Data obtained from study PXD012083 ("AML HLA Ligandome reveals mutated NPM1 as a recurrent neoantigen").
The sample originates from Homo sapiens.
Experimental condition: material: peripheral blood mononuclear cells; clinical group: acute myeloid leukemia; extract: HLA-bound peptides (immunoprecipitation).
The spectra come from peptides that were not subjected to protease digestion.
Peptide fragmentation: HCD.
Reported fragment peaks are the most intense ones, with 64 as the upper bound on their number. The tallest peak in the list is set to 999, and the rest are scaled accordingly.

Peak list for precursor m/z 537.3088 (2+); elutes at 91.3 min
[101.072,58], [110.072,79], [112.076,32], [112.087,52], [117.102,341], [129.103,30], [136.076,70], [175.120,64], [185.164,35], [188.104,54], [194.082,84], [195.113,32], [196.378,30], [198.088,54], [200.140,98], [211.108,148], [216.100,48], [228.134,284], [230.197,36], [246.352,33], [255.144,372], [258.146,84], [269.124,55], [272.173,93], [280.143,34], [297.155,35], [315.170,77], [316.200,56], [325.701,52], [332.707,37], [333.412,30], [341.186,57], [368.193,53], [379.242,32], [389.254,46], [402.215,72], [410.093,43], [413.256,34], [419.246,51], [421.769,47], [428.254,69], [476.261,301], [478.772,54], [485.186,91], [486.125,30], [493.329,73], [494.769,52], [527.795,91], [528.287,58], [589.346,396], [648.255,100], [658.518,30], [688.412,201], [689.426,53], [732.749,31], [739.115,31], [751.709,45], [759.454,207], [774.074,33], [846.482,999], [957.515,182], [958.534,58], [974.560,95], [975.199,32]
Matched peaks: 419.246: y3+; 589.346: y5+; 688.412: y6+; 759.454: y7+; 846.482: y8+; 228.134: b2+; 315.170: b3+; 958.534: b9+; 402.215: y3-NH3+; 211.108: b2-NH3+; 297.155: b3-H2O+; 368.193: b4-H2O+; 200.140: a2+; 258.146: int. SAV; 112.087: imm R-NH3
What it could be:
1) NISAVAVRFP	98%
Mods: none; Formula: C49H80N14O13; Mass error: +0.1 ppm; Bonds covered: 6 of 9; Source protein: Plexin-D1 (PLXND1, Q9Y4D7); Protein positions: 155-164; Taxon: Homo sapiens; Observed mass: 1072.603 Da